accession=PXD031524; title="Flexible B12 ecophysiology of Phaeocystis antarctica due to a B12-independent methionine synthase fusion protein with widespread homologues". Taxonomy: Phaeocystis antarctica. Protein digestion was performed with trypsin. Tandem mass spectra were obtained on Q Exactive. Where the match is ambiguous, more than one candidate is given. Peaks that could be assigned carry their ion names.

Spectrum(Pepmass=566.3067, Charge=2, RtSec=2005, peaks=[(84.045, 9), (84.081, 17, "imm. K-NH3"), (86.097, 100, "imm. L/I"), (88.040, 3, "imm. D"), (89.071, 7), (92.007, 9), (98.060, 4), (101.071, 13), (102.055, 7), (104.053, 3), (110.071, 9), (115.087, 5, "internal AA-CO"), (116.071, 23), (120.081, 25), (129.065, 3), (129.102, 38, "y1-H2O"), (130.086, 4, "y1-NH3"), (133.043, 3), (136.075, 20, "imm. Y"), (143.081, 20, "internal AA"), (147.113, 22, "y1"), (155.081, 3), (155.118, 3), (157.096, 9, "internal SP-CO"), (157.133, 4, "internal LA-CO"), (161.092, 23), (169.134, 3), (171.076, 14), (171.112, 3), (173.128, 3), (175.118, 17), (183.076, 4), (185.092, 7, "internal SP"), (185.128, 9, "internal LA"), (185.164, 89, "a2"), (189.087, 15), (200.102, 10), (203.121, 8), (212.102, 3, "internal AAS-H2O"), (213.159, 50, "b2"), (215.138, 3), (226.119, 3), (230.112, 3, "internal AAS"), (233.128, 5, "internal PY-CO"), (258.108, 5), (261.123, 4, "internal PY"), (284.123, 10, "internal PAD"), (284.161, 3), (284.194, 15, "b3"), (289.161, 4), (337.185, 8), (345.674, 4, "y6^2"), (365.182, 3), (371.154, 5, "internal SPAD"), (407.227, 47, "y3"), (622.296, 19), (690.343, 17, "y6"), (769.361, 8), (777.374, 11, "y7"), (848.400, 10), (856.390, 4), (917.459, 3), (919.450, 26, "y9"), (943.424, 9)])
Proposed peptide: VLAASPADPYK (0.99)
Modifications: none | Formula: C52H82N12O16 | Intensity explained: 64% | Bond coverage: 6 of 10 | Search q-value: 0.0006 | From protein: Uncharacterized protein (PANT1444_LOCUS8361, A0A7S0HLR3) | Species: Phaeocystis antarctica | Precursor neutral mass: 1130.599 Da | Specificity: one end was not made by the enzyme